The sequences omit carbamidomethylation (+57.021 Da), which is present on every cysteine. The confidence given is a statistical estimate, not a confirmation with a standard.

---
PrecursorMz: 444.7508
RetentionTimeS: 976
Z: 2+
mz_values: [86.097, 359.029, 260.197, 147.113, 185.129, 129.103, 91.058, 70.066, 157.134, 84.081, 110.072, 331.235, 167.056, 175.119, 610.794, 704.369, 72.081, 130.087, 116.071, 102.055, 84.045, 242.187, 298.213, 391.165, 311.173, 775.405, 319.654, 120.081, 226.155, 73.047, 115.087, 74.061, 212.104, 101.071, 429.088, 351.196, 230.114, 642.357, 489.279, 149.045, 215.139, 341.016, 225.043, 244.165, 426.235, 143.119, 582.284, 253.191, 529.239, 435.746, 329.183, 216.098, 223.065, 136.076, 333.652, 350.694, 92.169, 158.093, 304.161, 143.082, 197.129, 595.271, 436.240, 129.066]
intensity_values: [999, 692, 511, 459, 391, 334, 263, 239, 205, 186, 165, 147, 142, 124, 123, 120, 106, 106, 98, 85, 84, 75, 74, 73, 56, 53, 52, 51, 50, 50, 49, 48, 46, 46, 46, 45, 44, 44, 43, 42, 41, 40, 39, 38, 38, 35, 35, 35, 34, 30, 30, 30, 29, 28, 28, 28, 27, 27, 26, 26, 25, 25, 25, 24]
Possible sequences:
* LASQNISR 0.98
Modifications: none | Chemical formula: C36H65N13O13 | Backbone bonds with an ion: 4 of 7 | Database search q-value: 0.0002 | Source protein: Protein phosphatase 1 regulatory subunit 21 (Ppp1r21, Q3TDD9) | Residues: 719-726
Fragment assignments:
m/z 86.10: imm L/I
m/z 185.13: b2
m/z 157.13: a2
m/z 175.12: y1
m/z 704.37: y6
m/z 84.05: imm Q-NH3
m/z 775.41: y7
m/z 101.07: imm Q
m/z 489.28: y4
m/z 244.17: a3
m/z 435.75: prec-H2O++
m/z 158.09: y1-NH3
m/z 436.24: prec-NH3++

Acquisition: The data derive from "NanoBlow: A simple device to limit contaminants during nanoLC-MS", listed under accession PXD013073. Species of origin: Mus musculus. Sample conditions: material: brain tryptic digest; dose: 100 ng peptide injected. The digest was prepared with trypsin. Precursors were fragmented using HCD; instrument: Q Exactive.